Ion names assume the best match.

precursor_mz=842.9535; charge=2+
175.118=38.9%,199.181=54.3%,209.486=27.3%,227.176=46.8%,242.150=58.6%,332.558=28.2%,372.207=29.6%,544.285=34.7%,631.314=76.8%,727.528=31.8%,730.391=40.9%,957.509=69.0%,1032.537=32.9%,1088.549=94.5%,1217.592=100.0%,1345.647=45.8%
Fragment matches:
ion	m/z
y11	1217.592
y10	1088.549
y6	631.314
y9	957.509
int. LQ	242.150
a2	199.181
b2	227.176
y12	1345.647
y1	175.118
y5	544.285
Best match: LLLQEMLNVSGQSPR
Assignment confidence: 99%
Alternatives: none in contention
Modified residues: none | Monoisotopic mass: 1683.8978 Da | Precursor error: -3.2 ppm | Bond coverage: 8 of 14 | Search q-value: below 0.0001 | Species: Homo sapiens

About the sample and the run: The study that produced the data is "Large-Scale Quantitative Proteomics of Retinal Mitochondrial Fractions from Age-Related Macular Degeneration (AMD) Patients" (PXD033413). Organism of origin: Homo sapiens. Experimental condition: material: retinal pigment epithelium, organelle-enriched fraction; clinical group: no AMD (Minnesota Grading System stage 1). The digest was prepared with trypsin. The spectra were recorded on Orbitrap Fusion Lumos.